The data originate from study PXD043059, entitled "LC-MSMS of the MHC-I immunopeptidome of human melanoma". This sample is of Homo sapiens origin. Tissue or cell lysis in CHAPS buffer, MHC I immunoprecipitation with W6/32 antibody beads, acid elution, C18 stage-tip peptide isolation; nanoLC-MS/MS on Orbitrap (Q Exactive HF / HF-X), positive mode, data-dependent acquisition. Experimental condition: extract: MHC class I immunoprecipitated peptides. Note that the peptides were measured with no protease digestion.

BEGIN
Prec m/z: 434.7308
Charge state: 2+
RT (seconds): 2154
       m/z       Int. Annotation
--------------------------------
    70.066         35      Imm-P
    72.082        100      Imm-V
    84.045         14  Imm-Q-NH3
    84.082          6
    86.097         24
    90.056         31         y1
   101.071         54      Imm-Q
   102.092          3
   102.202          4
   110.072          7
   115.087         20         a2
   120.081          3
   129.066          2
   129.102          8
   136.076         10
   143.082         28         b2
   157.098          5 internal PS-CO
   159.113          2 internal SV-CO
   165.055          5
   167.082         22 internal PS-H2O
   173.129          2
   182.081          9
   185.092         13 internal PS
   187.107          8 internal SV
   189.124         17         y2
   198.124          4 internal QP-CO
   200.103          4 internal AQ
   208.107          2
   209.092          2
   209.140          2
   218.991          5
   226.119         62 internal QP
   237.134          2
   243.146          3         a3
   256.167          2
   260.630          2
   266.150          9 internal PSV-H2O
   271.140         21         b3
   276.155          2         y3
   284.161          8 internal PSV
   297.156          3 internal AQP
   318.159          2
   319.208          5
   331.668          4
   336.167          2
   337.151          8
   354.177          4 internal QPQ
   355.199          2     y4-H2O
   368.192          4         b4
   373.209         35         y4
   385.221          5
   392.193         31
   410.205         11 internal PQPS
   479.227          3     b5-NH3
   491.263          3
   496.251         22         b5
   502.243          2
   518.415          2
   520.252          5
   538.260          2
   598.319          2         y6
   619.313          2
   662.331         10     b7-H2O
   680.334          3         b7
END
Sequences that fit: {"AAQPQPSVA": "confident"}
Chemical formula: C37H61N11O13
Precursor mass error: +2.3 ppm
Cleavages seen: 7 of 8
Protein match: Zinc finger RNA-binding protein (ZFR, Q96KR1)
Position in protein: 174-182
Order not fixed by the main ion series: none